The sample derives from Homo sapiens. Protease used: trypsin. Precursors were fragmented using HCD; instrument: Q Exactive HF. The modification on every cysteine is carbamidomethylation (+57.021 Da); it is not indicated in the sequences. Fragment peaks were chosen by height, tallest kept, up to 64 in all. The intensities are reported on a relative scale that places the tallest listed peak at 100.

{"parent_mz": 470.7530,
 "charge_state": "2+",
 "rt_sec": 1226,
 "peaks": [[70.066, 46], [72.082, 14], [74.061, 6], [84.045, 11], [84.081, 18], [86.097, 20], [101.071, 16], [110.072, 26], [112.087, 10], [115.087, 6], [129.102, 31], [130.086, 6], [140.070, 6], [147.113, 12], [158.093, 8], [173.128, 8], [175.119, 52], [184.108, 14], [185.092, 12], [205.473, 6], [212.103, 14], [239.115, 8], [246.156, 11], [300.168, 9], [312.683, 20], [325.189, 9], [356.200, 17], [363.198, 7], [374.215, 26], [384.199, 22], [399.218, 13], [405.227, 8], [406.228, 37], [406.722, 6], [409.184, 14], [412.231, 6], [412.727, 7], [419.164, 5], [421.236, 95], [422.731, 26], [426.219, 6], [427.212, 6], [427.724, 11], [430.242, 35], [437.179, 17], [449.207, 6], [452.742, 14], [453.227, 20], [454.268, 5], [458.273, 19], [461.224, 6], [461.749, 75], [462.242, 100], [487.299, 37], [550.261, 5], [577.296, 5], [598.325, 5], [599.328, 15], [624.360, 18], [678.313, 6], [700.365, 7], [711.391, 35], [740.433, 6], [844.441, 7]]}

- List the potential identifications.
  QTSHLQAR
Est. probability: 0.99

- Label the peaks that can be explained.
  462.242 precursor-NH3^2; 461.749 precursor-H2O^2; 175.119 y1; 487.299 y4; 711.391 y6; 110.072 H immonium; 374.215 y3; 312.683 y5^2; 86.097 L/I immonium; 624.360 y5; 356.200 y6^2; 437.179 b4-NH3; 101.071 a1; 212.103 b2-H2O; 246.156 y2; 84.045 Q-NH3 immonium; 112.087 R-NH3 immonium; 158.093 y1-NH3; 406.722 y7^2; 74.061 T immonium; 550.261 b5-NH3

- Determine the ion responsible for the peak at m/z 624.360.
  What appears at m/z 624.360 is y5, namely the last 5 residues (HLQAR), charge 1+.